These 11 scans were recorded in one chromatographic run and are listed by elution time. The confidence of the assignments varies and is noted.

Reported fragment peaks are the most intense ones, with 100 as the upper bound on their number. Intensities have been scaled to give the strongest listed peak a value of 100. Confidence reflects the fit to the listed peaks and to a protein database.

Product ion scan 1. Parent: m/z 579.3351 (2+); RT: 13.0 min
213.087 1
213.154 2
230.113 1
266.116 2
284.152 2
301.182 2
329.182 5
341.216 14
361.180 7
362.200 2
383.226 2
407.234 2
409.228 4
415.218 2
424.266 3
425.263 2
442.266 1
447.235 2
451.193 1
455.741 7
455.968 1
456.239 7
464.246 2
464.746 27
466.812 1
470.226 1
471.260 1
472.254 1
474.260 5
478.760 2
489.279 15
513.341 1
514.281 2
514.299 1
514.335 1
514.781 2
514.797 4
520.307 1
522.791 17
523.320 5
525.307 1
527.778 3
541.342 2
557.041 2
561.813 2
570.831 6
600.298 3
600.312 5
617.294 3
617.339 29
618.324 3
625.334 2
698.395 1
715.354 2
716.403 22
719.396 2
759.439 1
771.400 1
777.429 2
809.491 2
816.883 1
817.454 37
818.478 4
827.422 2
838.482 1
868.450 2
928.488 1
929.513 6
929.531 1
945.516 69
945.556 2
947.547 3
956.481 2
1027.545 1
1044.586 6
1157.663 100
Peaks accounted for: QT internal 230.113, VQT internal 329.182, b3+ 341.216, y3+ 361.180, y7++ 409.228, b4+ 442.266, y8-H2O++ 464.246, y8-NH3++ 464.746, y4-H2O+ 471.260, y4-NH3+ 472.254, y4+ 489.279, a5+ 513.341, y9-NH3++ 514.281, y9-NH3++ isotope 514.781, y9++ 522.791, b5-H2O+ 523.320, b5+ 541.342, precursor-NH3++ 570.831, y5-NH3+ 600.312, y5+ 617.339, y6-H2O+ 698.395, y6+ 716.403, y7+ 817.454, y8-NH3+ 928.488, y8+ 945.516, y9-NH3+ 1027.545, y9+ 1044.586, precursor+ 1157.663
Sequences that fit:
1) IVQTVQKGER (0.99)
Molecular formula: C49H88N16O16; Theoretical neutral mass: 1156.6564 Da; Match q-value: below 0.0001; Residues the ladder does not order: G8-R10

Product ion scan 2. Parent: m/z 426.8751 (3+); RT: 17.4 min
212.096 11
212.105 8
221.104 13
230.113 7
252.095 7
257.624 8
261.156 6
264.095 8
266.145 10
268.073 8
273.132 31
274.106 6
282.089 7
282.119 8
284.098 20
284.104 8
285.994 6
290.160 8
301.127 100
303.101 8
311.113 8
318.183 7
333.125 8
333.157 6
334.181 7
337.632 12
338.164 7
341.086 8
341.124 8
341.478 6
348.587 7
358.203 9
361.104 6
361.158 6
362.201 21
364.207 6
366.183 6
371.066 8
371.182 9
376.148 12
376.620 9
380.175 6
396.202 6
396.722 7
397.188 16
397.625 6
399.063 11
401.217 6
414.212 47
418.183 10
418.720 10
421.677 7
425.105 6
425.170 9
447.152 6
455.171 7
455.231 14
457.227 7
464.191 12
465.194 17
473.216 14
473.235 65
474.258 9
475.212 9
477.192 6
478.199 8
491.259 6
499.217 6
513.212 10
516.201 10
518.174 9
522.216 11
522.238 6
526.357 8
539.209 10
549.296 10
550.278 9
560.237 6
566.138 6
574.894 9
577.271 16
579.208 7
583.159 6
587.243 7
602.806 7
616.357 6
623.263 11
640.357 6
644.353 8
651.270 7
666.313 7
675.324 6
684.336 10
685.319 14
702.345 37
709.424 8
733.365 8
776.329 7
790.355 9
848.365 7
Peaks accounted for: y3+ 261.156, y4+ 362.201, YPD internal 376.148, b3-H2O+ 396.202, b3+ 414.212, YHY internal 464.191, y5-NH3+ 473.235, PDQTG internal 499.217, HYPD internal 513.212, b4+ 577.271, y7-H2O+ 684.336, y7-NH3+ 685.319, y7+ 702.345, y8-NH3+ 848.365
Sequences that fit:
1) IYHYPDQTGGK (0.90)
Molecular formula: C58H83N15O18; Theoretical neutral mass: 1277.6041 Da; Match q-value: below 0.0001; Residues the ladder does not order: I1-H3, P5-Q7, G9-K11

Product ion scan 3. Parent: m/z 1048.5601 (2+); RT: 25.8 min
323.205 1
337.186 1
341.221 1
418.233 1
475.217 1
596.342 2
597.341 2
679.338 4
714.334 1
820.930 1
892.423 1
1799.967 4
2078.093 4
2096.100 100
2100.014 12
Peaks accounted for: y3-H2O+ 323.205, y3+ 341.221, y6+ 596.342, b8+ 679.338, precursor+ 2096.100
Sequences that fit:
1) APEPAAAAPEPVKAAEPASPPK (0.60)

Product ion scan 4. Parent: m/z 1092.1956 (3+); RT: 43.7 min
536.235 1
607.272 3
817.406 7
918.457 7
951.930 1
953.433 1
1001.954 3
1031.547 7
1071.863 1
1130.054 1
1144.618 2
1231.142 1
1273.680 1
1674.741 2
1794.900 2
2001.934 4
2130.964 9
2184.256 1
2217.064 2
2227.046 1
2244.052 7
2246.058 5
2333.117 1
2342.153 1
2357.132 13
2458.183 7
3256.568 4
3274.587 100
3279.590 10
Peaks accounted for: y4+ 536.235, y5+ 607.272, y7+ 817.406, y8+ 918.457, b17++ 951.930, y9+ 1031.547, y10+ 1144.618, y11+ 1273.680, b15+ 1674.741, b18+ 2001.934, b19+ 2130.964, b20-NH3+ 2227.046, b20+ 2244.052, b21+ 2357.132, b22+ 2458.183, precursor+ 3274.587
Sequences that fit:
1) LREGVEM[Oxidation]IM[Oxidation]PGDNAELDVELITPIAMEEK (0.90)
Molecular formula: C139H232N34O50S3; Theoretical neutral mass: 3273.5819 Da; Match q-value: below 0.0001; Residues the ladder does not order: L1-E15, L16-D17, P23-I24, M26-K29

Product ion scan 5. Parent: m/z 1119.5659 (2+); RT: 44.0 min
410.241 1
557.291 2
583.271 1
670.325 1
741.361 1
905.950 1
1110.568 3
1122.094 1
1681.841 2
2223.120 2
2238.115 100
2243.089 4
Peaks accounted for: b4-H2O+ 410.241, b5+ 557.291, y6+ 670.325, y7+ 741.361, y17++ 905.950, precursor-H2O++ 1110.568, y16+ 1681.841, precursor+ 2238.115
Sequences that fit:
1) VNLTEPGNDLISMLAHGEATR (0.60)

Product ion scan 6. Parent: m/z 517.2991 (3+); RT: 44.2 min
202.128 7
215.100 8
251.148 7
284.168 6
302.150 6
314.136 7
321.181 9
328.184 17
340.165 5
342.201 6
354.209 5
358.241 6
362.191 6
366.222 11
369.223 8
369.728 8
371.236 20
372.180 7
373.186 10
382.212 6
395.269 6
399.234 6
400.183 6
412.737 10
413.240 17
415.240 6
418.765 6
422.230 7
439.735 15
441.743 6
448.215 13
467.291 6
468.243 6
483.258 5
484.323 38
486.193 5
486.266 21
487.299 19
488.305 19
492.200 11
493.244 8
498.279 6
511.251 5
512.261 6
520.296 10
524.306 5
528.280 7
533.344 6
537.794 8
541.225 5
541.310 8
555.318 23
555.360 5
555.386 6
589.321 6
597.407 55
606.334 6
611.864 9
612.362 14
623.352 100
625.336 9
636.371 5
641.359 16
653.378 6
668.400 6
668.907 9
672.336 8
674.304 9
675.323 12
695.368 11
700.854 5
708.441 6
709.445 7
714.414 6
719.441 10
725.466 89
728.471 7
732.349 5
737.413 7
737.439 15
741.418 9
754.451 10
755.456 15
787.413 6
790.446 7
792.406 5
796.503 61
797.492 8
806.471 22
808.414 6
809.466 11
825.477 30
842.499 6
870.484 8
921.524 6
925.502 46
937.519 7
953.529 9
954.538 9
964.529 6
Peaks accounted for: b2+ 215.100, b3+ 328.184, y6++ 369.223, y3-NH3+ 399.234, y4+ 487.299, y10++ 555.318, y11++ 611.864, y11++ isotope 612.362, y12++ 668.400, y12++ isotope 668.907, y6+ 737.439, y8+ 925.502
Sequences that fit:
1) VDILALGMLHAIQR (0.90)
Molecular formula: C69H120N20O18S; Theoretical neutral mass: 1548.8810 Da; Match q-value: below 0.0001; Residues the ladder does not order: V1-D2, A5-L6, G7-M8, L9-H10, A11-R14
Probable second peptide in the scan: KLDGNLLAQILPVR (3+, m/z 517.32): y3+ 371.236, y4+ 484.323, b5+ 528.280, y5+ 597.407, b6+ 641.359, y6+ 725.466, y7+ 796.503, b8+ 825.477

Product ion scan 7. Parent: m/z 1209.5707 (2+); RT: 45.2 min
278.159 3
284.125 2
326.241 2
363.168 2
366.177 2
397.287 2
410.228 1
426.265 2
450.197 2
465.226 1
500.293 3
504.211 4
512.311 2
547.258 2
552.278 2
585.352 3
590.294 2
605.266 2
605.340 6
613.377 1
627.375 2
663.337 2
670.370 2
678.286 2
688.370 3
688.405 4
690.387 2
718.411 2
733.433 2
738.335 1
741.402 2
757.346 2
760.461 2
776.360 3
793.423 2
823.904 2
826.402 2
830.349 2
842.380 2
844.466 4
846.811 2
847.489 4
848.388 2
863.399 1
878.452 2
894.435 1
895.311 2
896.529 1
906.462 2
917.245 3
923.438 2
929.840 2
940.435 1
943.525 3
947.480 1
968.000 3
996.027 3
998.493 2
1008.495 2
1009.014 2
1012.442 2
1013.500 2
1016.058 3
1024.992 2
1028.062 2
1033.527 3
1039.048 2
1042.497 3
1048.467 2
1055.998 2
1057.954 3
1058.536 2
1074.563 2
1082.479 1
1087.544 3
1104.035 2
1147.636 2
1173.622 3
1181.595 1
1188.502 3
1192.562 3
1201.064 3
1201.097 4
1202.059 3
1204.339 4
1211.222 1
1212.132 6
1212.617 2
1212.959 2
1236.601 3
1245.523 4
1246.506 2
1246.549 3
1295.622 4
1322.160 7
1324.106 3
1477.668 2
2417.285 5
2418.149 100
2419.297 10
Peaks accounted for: b3+ 326.241, b4+ 397.287, b5+ 512.311, y5+ 605.340, b8+ 844.466, b9+ 943.525, b10+ 1074.563, y9+ 1082.479, b11+ 1173.622, precursor-NH3++ 1201.064, y10+ 1245.523, precursor+ 2418.149
Sequences that fit:
1) LLVADGFQVMVYC[Carbamidomethyl]SDDPVYAR (0.90)
Molecular formula: C108H164N26O33S2; Theoretical neutral mass: 2417.1396 Da; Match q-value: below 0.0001; Residues the ladder does not order: L1-V3, G6-Q8, C13-D16, P17-R21

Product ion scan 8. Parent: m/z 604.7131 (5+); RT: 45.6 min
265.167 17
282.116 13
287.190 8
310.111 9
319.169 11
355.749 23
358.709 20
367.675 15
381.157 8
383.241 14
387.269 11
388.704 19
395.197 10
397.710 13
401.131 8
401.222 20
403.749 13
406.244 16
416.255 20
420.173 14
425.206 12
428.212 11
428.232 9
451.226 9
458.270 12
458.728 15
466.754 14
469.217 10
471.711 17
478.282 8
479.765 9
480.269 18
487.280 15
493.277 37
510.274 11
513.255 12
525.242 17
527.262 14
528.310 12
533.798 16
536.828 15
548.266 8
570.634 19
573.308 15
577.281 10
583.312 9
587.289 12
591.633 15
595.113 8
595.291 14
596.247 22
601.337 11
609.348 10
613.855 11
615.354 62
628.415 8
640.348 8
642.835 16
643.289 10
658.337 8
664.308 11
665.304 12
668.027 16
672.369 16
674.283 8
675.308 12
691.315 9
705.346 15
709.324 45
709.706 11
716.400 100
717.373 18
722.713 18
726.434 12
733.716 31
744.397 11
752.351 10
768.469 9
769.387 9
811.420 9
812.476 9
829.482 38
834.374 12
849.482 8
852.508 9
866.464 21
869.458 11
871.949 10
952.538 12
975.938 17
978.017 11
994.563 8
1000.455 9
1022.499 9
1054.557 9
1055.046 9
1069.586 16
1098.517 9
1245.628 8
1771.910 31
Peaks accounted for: y6++ 358.709, y3-NH3+ 383.241, y7-H2O++ 406.244, NIAE internal 428.212, y8++ 479.765, EIIH internal 493.277, IHFE internal 527.262, b6-H2O+ 577.281, b6+ 595.291, y5+ 615.354, b7-H2O+ 691.315, b7+ 709.324, y18+++ 709.706, y6+ 716.400, y13++ 744.397, y7-NH3+ 812.476, y7+ 829.482, y23+++ 866.464, b10+ 1022.499, y18-H2O++ 1055.046, y11+ 1245.628, y15+ 1771.910
Sequences that fit:
1) IGDHATNIAEIIHFELTGEELTSQRPK (0.90)
Molecular formula: C132H211N37O44; Theoretical neutral mass: 3018.5411 Da; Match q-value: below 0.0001; Residues the ladder does not order: I1-H4, A5-T6, I8-A9, H13-F14, E15-L16, T17-E19, S23-K27

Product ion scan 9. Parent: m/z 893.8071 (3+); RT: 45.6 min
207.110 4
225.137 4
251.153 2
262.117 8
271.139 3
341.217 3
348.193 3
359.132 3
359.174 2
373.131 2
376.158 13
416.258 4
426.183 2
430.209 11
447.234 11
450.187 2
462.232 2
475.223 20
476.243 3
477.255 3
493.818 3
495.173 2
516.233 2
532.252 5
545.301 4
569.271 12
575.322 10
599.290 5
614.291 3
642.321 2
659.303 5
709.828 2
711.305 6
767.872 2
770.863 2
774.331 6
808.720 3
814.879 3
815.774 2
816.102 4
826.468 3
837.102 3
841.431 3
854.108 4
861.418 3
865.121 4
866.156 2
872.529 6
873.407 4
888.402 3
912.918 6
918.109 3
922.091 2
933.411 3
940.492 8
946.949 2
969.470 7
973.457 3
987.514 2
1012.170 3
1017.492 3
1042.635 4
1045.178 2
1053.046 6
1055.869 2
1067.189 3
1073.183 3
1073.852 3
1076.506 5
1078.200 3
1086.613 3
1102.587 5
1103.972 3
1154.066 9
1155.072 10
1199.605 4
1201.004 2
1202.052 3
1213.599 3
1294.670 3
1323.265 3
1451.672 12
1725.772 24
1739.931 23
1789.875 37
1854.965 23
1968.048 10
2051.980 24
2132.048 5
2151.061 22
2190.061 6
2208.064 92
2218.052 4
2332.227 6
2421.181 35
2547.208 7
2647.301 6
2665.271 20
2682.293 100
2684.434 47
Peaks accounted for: a2+ 207.110, b3+ 348.193, y3+ 416.258, b8-NH3++ 462.232, b4+ 476.243, y4+ 545.301, b5+ 575.322, y21+++ 815.774, y21+++ isotope 816.102, b8+ 940.492, y18++ 1053.046, y9+ 1086.613, y19++ 1102.587, y15+ 1739.931, y16+ 1854.965, y17+ 1968.048, y20+ 2332.227
Sequences that fit:
1) SFIQVHLDPVGEDRVESLLEQIR (0.90)
Molecular formula: C118H191N33O38; Theoretical neutral mass: 2678.4028 Da; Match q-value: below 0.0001; Residues the ladder does not order: S1-F2, P9-R14, V15-L19, Q21-R23
Probable second peptide in the scan: FNNVGVNLVWSHLDDVVDDNPASR (3+, m/z 894.77): b2+ 262.117, b5+ 532.252, y8+ 873.407, y18+ 2051.980, y19+ 2151.061, y20+ 2208.064, y22+ 2421.181

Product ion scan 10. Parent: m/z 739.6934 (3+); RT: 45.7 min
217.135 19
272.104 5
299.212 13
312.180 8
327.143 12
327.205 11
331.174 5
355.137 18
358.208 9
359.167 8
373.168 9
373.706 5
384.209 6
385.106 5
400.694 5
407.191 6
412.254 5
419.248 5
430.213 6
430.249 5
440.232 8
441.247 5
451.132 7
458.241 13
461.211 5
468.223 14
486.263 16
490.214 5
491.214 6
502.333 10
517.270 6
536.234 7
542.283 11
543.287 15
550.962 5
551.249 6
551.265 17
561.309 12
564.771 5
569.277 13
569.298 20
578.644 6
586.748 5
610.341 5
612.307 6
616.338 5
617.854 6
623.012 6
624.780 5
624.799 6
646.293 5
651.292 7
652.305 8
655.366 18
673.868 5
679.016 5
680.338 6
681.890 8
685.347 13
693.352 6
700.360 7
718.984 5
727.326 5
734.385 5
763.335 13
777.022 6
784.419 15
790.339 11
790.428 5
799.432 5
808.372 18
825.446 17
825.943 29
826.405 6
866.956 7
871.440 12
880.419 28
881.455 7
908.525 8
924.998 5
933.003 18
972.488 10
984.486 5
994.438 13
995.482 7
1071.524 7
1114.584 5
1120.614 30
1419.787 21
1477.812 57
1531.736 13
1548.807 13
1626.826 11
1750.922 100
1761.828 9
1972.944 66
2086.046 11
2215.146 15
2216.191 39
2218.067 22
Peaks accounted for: a2+ 217.135, y2+ 312.180, a5+ 430.249, b5-H2O+ 440.232, b5+ 458.241, y4+ 542.283, y5+ 655.366, y6+ 784.419, b8+ 799.432, y7+ 871.440, y15++ 880.419, y13+ 1531.736, y18+ 1972.944, y19+ 2086.046
Sequences that fit:
1) MLGGVLDLSDMDVSEIMVHR (0.99)
Molecular formula: C93H157N25O31S3; Theoretical neutral mass: 2216.0639 Da; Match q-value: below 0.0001; Residues the ladder does not order: G3-V5, L6-D7, S9-V13, M17-V18, H19-R20

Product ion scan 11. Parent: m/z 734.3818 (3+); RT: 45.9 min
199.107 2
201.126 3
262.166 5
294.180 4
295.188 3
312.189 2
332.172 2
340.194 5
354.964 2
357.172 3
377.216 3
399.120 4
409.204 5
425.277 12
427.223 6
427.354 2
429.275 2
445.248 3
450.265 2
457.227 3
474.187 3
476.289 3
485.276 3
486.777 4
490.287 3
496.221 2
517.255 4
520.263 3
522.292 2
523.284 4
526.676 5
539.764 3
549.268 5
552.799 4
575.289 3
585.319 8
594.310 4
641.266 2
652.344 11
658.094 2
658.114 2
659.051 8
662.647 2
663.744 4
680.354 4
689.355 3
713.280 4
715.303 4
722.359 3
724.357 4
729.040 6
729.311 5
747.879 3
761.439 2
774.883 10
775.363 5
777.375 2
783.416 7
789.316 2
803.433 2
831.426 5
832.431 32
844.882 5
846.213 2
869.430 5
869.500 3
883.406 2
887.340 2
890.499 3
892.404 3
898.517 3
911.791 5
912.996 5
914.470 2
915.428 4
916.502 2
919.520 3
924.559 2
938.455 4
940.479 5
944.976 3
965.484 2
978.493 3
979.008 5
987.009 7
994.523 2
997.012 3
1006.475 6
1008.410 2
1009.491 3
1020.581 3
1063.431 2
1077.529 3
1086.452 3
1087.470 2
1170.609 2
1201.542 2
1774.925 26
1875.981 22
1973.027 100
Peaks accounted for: PT internal 199.107, a2+ 201.126, LPT-H2O internal 294.180, LPT internal 312.189, b4-H2O+ 409.204, LPTI internal 425.277, b4+ 427.223, b5-H2O+ 522.292, y4+ 575.289, y5+ 722.359, y11++ 724.357, y12++ 774.883, y13++ 831.426, y6+ 869.430, y16-NH3++ 978.493, y16++ 987.009, b9-NH3+ 994.523, y7+ 1006.475, y8+ 1077.529, y14+ 1774.925, y15+ 1875.981, y16+ 1973.027
Sequences that fit:
1) DLPTILTEQIAHFFQHYK (0.99)
Molecular formula: C104H153N25O28; Theoretical neutral mass: 2200.1317 Da; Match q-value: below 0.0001; Residues the ladder does not order: D1-L2, E8-I10, Q15-K18

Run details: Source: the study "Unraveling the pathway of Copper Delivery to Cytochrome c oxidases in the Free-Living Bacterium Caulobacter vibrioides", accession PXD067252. The sample was sourced from Caulobacter vibrioides NA1000. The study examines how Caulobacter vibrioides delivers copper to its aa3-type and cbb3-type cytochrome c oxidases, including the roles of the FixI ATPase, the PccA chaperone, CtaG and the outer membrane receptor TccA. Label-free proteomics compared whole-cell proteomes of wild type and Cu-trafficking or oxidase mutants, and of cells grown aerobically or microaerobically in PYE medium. Recorded for this sample: strain: NA1000; material: whole cells. The proteins were cleaved with trypsin. Spectra from timsTOF Pro.